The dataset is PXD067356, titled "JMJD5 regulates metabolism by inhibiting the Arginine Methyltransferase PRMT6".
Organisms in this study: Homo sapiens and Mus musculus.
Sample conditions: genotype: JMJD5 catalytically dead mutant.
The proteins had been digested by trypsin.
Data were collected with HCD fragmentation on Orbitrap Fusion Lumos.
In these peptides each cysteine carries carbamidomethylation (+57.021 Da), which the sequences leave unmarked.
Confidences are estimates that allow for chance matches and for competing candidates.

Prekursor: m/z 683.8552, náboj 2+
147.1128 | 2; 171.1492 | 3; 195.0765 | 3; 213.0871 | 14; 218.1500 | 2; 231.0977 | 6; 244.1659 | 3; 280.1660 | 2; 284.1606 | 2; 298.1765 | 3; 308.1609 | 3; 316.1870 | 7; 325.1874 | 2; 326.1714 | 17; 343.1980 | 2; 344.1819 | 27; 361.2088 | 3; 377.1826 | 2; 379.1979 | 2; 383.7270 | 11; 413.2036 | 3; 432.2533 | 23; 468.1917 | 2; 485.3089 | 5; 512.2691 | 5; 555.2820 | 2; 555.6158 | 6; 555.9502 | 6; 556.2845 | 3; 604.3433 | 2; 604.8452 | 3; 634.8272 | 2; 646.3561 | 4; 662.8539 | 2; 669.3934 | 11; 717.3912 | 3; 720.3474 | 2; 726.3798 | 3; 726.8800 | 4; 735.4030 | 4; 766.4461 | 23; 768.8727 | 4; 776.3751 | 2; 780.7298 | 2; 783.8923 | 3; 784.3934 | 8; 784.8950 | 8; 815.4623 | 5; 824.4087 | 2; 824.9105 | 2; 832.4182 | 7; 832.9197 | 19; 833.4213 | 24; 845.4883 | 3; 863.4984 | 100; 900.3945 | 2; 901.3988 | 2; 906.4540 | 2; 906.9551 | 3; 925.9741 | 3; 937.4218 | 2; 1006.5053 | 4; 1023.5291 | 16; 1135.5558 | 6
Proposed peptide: [+42.0106]-STLCPPPSPAVAK, weak, 50%; or [+42.0106]-STICPPPSPAVAK, weak, 50%
I/L variants: identical fragment masses.
Observed mass: 1365.696 Da
Assigned peaks for the first candidate: 147.1128 y1, 218.1500 y2, 485.3089 y5, 669.3934 y7, 766.4461 y8, 383.7270 y8(2+), 863.4984 y9, 432.2533 y9(2+), 1023.5291 y10, 512.2691 y10(2+), 231.0977 b2, 344.1819 b3, 845.4883 y9-H2O, 1006.5053 y10-NH3, 213.0871 b2-H2O, 326.1714 b3-H2O, 316.1870 a3, 379.1979 int(PPPS)